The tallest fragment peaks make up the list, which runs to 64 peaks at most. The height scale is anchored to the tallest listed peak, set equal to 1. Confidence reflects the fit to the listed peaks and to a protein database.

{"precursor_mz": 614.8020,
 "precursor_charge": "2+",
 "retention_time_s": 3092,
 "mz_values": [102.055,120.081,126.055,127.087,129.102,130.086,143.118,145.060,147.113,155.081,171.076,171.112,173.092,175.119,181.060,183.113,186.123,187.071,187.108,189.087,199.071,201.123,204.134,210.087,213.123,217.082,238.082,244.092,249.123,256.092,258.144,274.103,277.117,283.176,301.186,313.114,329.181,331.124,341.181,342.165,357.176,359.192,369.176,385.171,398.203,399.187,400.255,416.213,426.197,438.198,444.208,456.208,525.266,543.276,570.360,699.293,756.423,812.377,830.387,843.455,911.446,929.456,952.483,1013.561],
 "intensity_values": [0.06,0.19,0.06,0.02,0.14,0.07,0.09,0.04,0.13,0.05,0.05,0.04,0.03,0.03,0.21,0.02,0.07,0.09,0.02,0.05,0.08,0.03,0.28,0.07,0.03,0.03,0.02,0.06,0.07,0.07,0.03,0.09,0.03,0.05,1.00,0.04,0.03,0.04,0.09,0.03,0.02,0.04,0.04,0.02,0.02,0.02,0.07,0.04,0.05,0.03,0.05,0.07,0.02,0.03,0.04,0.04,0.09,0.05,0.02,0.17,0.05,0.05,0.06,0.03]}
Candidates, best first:
1. FESSNTFLQR, probability 0.60
2. something unlisted, probability 0.40
Assignments: 175.119 y1, 952.483 y8, 277.117 b2, 249.123 a2, 102.055 imm(E), 120.081 imm(F)

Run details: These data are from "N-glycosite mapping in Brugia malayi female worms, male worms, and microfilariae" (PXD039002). The sample is from Brugia malayi. The sample: material: microfilariae; time: microfilariae; treatment: PNGase F deglycosylation in 18O water; extract: total tryptic peptides (no enrichment). The digestion used trypsin. The peptide ions were fragmented by HCD; the mass spectrometer was Q Exactive.